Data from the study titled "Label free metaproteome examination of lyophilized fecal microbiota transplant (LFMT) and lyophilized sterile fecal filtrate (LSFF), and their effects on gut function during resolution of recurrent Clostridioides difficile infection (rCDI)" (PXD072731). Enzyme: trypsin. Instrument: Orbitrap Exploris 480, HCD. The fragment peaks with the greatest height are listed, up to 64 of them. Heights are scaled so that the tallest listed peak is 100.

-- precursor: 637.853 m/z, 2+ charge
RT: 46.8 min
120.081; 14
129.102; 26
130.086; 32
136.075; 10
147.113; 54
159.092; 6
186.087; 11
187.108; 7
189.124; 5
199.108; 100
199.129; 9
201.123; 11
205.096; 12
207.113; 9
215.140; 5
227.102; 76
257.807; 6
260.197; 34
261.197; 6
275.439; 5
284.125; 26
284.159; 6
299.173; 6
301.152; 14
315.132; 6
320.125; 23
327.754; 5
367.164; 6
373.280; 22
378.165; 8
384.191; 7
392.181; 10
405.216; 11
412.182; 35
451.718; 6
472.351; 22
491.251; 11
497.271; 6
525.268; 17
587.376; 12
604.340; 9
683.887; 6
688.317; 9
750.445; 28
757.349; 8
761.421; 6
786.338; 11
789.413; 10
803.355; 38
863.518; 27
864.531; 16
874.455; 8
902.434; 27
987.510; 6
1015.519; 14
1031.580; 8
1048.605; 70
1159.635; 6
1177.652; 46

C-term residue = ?
K = lysine.

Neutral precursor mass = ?
From (m/z − 1.00728) × 2 we get 1273.691 Da.

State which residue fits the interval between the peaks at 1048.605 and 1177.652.
The observed gap, 129.047, agrees with the residue mass of glutamate (E), 129.043.

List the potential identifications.
#1 PEGQLYDVLIK, probability 0.99

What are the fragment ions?
y1-H2O = 129.102; y1-NH3 = 130.086; imm(Y) = 136.075; y1 = 147.113; internal GQ = 186.087; a2 = 199.108; b2 = 227.102; y2 = 260.197; b3 = 284.125; internal GQL = 299.173; internal EGQ = 315.132; y3 = 373.280; internal YDV = 378.165; a4 = 384.191; internal LYD = 392.181; internal QLY = 405.216; b4 = 412.182; y4 = 472.351; internal LYDV = 491.251; a5 = 497.271; b5 = 525.268; y5 = 587.376; b6 = 688.317; y6 = 750.445; b7-NH3 = 786.338; b7 = 803.355; y7 = 863.518; b8 = 902.434; a9 = 987.510; b9 = 1015.519; y9-NH3 = 1031.580; y9 = 1048.605; y10-H2O = 1159.635; y10 = 1177.652

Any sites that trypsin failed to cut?
Count: 0.

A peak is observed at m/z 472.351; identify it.
mz=472.351; ion=y4; description=the last 4 residues (VLIK), charge 1+

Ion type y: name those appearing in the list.
y1, y2, y3, y4, y5, y6, y7, y9 and y10.